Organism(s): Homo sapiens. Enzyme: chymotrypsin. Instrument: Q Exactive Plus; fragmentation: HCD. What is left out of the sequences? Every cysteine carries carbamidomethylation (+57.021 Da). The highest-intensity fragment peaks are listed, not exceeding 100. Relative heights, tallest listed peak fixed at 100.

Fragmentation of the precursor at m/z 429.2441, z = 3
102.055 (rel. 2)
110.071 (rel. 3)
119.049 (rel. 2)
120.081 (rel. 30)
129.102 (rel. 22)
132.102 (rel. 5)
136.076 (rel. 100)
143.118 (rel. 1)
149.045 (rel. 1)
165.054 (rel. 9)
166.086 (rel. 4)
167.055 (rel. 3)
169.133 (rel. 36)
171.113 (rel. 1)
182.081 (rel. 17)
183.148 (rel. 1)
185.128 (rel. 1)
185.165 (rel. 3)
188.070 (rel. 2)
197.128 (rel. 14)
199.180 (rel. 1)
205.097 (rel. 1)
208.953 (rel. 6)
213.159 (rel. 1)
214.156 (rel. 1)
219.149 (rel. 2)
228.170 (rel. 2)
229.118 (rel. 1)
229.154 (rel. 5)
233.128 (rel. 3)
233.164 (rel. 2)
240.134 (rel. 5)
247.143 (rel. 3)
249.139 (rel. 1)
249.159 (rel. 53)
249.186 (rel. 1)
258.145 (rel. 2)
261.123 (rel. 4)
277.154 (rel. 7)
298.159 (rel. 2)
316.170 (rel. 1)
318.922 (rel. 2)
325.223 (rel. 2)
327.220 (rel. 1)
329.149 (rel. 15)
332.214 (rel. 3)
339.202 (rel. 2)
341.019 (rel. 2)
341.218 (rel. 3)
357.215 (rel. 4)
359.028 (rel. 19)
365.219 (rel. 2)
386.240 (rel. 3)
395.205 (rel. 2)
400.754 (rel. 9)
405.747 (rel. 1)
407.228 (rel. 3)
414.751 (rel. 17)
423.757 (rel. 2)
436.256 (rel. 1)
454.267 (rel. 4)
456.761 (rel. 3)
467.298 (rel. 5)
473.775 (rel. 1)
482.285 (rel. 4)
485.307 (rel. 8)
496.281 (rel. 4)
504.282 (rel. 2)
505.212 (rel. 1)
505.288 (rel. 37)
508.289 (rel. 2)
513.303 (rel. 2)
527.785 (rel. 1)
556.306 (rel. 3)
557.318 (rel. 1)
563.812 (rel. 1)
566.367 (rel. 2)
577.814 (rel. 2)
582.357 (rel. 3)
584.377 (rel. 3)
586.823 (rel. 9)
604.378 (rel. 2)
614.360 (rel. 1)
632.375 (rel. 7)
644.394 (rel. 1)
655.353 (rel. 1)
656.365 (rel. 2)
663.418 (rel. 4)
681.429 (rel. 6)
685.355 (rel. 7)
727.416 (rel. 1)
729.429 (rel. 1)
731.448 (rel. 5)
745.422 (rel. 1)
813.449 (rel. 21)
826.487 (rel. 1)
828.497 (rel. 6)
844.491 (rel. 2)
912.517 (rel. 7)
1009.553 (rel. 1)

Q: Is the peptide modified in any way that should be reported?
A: No, none to report.

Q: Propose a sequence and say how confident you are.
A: LYPVKEKVFY
Assignment confidence: 0.99

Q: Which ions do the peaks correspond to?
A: 182.081: y1 | 329.149: y2 | 556.306: y4 | 685.355: y5 | 813.449: y6 | 407.228: y6 2+ | 912.517: y7 | 456.761: y7 2+ | 505.288: y8 2+ | 586.823: y9 2+ | 277.154: b2 | 496.281: y8-H2O 2+ | 577.814: y9-H2O 2+ | 249.159: a2 | 169.133: PV-CO internal | 197.128: PV internal | 219.149: VF-CO internal | 228.170: VK internal | 233.128: YP-CO internal | 240.134: KE-H2O internal | 247.143: VF internal | 258.145: KE internal | 261.123: YP internal | 325.223: PVK internal | 339.202: VKE-H2O internal | 357.215: VKE internal | 386.240: KEK internal | 454.267: PVKE internal | 485.307: VKEK internal | 504.282: EKVF internal | 582.357: PVKEK internal | 681.429: PVKEKV internal | 102.055: immonium E | 120.081: immonium F | 136.076: immonium Y

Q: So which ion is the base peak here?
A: Peak at m/z 136.076, assigned immonium Y: the immonium ion of tyrosine.

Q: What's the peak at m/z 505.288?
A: The ion observed at m/z 505.288 is y8 2+. It represents the last 8 residues (PVKEKVFY), charge 2+.